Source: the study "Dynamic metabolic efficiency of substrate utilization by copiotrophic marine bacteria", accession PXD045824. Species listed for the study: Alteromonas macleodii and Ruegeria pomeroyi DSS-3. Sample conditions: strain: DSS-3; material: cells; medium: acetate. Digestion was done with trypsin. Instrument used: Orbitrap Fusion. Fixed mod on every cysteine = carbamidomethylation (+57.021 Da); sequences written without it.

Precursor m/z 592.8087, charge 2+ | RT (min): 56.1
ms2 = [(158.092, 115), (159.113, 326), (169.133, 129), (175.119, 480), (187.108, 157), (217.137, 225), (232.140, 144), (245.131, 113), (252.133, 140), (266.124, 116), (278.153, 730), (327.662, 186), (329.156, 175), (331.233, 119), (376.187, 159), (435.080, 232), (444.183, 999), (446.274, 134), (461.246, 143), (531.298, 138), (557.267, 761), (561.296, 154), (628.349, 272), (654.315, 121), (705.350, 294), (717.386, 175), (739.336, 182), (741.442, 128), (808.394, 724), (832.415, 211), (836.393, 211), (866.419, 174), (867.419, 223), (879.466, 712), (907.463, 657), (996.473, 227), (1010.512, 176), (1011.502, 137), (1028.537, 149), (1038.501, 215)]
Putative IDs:
#1 RGDDLPPGVMK, secure
Modified residues: none
Formula: C50H85N15O16S
Precursor error: +0.8 ppm
Bonds covered: 8 of 10
Protein match: DNA-directed RNA polymerase subunit beta (rpoB, Q5LMQ5)
Precursor neutral mass: 1183.603 Da
Residues the ladder does not order: R1-D3
Peak assignments: 278.153 y2 +MK; 531.298 y5 +PGV; 628.349 y6 +P; 329.156 b3 +RGD; 444.183 b4 +D; 557.267 b5 +L; 654.315 b6 +P; 327.662 b6^2; 376.187 b7^2 +P; 808.394 b8 +G; 907.463 b9 +V; 1038.501 b10 +M; 879.466 a9; 1010.512 a10; 252.133 int(PPG)
Probable co-eluting peptide: VSYMSGDVATR, 2+, precursor 593.28. Ions: 175.119 y1; 187.108 b2; 446.274 y4; 561.296 y5; 705.350 y7; 836.393 y8